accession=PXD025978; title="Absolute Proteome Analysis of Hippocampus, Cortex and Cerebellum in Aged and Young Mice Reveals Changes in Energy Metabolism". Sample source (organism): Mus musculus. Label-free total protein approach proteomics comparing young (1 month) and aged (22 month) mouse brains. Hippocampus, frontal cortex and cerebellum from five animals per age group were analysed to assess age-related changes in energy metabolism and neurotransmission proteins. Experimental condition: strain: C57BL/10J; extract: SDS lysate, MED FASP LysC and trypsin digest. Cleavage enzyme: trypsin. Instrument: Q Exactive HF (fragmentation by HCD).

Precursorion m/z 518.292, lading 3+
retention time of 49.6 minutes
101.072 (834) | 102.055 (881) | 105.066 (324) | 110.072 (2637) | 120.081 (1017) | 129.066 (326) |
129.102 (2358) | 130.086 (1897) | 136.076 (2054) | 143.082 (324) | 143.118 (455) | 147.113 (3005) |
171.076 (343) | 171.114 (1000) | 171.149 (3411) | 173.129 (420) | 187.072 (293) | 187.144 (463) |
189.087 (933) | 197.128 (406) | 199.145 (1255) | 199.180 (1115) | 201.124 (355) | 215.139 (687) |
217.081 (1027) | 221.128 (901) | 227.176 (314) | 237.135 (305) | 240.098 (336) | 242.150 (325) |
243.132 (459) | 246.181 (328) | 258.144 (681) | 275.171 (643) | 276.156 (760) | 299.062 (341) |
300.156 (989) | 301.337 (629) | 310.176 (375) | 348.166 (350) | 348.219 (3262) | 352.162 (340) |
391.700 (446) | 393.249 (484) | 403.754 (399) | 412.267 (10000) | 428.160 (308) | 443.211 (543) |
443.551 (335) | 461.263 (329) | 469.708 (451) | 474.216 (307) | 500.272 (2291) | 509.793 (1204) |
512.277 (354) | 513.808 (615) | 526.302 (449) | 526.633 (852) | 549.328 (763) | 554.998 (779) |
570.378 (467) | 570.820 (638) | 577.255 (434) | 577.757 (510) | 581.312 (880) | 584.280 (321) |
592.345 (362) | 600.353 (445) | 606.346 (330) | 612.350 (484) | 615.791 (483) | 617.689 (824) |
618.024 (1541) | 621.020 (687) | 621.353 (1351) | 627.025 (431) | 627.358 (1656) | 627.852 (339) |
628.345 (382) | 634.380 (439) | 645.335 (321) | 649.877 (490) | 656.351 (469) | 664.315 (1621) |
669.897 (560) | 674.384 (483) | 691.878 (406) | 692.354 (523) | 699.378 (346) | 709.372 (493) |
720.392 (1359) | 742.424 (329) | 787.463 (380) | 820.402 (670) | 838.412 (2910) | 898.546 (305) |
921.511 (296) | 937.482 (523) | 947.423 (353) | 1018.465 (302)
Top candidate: LGELCVDPRPAVRK 0.99
Modified residues: none; Calculated monoisotopic mass: 1551.8555 Da; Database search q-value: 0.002; Protein: Protein MON2 homolog (Mon2, Q80TL7); Location: 1027-1040; Precursor neutral mass: 1551.854 Da; Residues whose order the peaks leave open: C5-D7, P8-R9, P10-R13
Fragment annotation: imm(E) 102.055 | y1-H2O 129.102 | y1-NH3 130.086 | a2 143.118 | y1 147.113 | b2 171.114 | b3 300.156 | y7-NH3 2+ 403.754 | y7 2+ 412.267 | y8-NH3 2+ 461.263 | y5 570.378 | y10 2+ 570.820 | y11 2+ 627.358 | y12 2+ 691.878 | y13 2+ 720.392